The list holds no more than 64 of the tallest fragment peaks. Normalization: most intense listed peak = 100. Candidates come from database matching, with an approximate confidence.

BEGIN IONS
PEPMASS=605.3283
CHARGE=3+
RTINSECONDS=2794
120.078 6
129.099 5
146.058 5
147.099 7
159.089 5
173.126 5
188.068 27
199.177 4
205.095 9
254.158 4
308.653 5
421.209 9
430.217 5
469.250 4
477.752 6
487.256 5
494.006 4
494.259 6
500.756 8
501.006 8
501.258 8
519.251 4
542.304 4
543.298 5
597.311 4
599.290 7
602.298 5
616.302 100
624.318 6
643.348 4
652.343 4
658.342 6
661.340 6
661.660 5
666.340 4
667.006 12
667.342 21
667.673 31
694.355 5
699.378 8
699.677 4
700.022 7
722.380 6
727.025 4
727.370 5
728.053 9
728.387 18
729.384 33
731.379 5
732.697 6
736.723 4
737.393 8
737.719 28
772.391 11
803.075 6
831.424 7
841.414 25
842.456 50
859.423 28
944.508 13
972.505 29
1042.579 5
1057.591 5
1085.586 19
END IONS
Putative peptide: GARGLSTESILIPRQSE
How sure: confident
Runners-up: none found
PTMs: none | Elemental formula: C76H132N24O27 | Monoisotopic mass: 1812.9694 Da | Explained intensity: 48% | Bonds covered: 8 of 16 | Precursor neutral mass: 1812.963 Da
Annotation: y(4) 519.251, y(5) 616.302, y(5)++ 308.653, y(6) 729.384, y(9) 1042.579, b(6) 542.304, b(7) 643.348, b(8) 772.391, b(9) 859.423, b(9)++ 430.217, b(10) 972.505, b(11) 1085.586, b(11)++ 543.298, y(13)-NH3++ 728.387, b(9)-H2O 841.414, b(9)-H2O++ 421.209, b(10)-H2O++ 477.752, a(9) 831.424, a(10) 944.508, a(11) 1057.591, int(PR) 254.158, int(PRQS) 469.250

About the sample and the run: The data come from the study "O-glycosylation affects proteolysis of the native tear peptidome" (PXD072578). Organism(s): Homo sapiens. Experimental condition: material: tear fluid; extract: endogenous peptides (10 kDa filtrate). A protease was not used on the sample before the peptides were measured. Instrument: Orbitrap Eclipse (fragmentation by HCD).